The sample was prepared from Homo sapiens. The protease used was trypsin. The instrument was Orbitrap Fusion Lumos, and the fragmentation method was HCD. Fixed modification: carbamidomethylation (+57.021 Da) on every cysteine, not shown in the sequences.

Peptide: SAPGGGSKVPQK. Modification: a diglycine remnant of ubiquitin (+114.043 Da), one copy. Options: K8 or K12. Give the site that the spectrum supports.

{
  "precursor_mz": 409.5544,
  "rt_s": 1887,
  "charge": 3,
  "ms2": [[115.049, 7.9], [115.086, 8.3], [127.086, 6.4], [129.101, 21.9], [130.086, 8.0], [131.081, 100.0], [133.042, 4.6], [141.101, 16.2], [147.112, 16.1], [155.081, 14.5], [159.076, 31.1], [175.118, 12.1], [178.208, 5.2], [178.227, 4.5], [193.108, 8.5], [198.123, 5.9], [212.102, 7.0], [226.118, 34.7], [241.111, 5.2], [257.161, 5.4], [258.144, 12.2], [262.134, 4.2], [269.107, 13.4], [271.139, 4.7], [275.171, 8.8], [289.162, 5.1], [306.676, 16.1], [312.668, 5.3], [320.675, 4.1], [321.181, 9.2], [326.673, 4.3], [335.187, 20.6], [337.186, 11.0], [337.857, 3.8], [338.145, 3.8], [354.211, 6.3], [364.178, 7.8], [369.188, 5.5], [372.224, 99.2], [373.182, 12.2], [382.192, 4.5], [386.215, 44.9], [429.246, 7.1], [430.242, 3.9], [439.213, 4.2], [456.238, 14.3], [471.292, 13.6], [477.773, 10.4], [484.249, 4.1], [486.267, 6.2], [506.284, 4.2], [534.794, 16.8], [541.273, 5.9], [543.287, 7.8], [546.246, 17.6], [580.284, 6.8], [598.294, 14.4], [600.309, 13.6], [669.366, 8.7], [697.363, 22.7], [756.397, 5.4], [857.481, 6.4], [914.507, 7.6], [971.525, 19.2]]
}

Evidence: y(1) at 147.112, y(3) at 372.224 and y(4) at 471.292. Fits K8. Does not fit K12. SAPGGGSK[GG]VPQK, with K8 as the site.

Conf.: 0.99
Assigned peaks:
m/z 131.081: a(2)
m/z 372.224: y(3)
m/z 226.118: PQ internal
m/z 159.076: b(2)
m/z 129.101: y(1)-H2O
m/z 971.525: y(9)
m/z 534.794: y(10)²⁺
m/z 147.112: y(1)
m/z 155.081: PG internal
m/z 598.294: PGGGSK[GG] internal
m/z 471.292: y(4)
m/z 258.144: y(2)-NH3
m/z 275.171: y(2)
m/z 130.086: y(1)-NH3
m/z 115.049: GG internal
m/z 914.507: y(8)
m/z 429.246: y(7)²⁺
m/z 212.102: PGG internal
m/z 857.481: y(7)
m/z 127.086: PG-CO internal
m/z 354.211: y(3)-H2O
m/z 486.267: y(9)²⁺
m/z 198.123: PQ-CO internal
m/z 257.161: y(2)-H2O